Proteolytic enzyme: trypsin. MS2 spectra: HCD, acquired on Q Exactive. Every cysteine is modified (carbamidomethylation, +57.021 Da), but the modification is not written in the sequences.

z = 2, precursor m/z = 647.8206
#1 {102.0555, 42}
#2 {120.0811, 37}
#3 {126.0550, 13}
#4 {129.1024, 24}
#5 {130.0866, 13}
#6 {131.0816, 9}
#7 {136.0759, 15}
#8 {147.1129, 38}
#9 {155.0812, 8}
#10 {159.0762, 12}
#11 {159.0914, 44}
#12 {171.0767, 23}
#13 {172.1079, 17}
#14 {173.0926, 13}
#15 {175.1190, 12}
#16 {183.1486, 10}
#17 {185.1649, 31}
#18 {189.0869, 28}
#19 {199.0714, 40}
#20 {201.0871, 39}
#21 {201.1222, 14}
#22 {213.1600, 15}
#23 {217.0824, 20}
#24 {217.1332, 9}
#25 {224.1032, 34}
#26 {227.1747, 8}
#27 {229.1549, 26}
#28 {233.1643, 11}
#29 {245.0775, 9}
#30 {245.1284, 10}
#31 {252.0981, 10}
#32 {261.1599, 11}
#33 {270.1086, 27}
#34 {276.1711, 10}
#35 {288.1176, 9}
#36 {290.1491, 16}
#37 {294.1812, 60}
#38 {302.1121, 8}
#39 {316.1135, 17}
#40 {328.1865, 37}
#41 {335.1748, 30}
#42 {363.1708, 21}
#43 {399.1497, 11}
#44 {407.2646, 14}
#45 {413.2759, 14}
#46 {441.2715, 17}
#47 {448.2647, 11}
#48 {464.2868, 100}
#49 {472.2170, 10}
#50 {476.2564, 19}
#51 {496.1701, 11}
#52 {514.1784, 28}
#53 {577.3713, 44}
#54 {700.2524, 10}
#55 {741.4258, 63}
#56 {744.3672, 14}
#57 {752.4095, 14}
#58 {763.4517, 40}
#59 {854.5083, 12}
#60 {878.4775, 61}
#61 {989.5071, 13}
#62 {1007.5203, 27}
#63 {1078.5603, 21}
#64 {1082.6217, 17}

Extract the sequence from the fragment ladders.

Neutral precursor mass: 1293.627 Da, from m/z 647.8206 at charge 2+.

y fragments, read from the C-terminus, starting with one water and one proton (19.018):
y1 147.1129: +128.0951 = K
y2 294.1812: +147.0683 = F
y3 407.2646: +113.0834 = L/I
y4 464.2868: +57.0222 = G
y5 577.3713: +113.0845 = L/I
y6 763.4517: +186.0804 = W
y7 878.4775: +115.0258 = D
y8 1007.5203: +129.0428 = E
y9 1078.5603: +71.0400 = A
From the final y ion to the full peptide (MH+): 216.07 = a gap consistent with D + T, or E + S

b ladder, starting at 1.007 for a proton, read from the N-terminus:
b2 217.0824: +216.0751 = a gap consistent with D + T, or E + S
b3 288.1176: +71.0352 = A

From these steps alone: <gap 216.0751>AEDWLGLFK. I and L are not distinguished.

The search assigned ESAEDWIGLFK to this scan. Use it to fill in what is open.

ES weighs 216.075, for the gap of 216.0751.
The peptide's calculated mass is 1293.624 Da.

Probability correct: 99%
Matched peaks: a1 = 102.0555 | Imm-F = 120.0811 | y1-H2O = 129.1024 | y1-NH3 = 130.0866 | int. SA-CO = 131.0816 | y1 = 147.1129 | int. SA = 159.0762 | Imm-W = 159.0914 | int. AE-CO = 173.0926 | a2 = 189.0869 | b2-H2O = 199.0714 | int. AE = 201.0871 | b2 = 217.0824 | int. LF-CO = 233.1643 | int. ED = 245.0775 | int. LF = 261.1599 | b3-H2O = 270.1086 | y2-H2O = 276.1711 | b3 = 288.1176 | y2 = 294.1812 | int. DW = 302.1121 | int. AED = 316.1135 | b4-H2O = 399.1497 | y3 = 407.2646 | y4 = 464.2868 | int. DWIG = 472.2170 | b5-H2O = 514.1784 | y5 = 577.3713 | b6-H2O = 700.2524 | y6 = 763.4517 | y7 = 878.4775 | y8-H2O = 989.5071 | y8 = 1007.5203 | y9 = 1078.5603
Another precursor seems to contribute: LVDIIPLLNER (2+, m/z 647.89): y1 = 175.1190 | b2 = 213.1600 | b3 = 328.1865 | b4 = 441.2715 | y6 = 741.4258 | y7 = 854.5083 | y9 = 1082.6217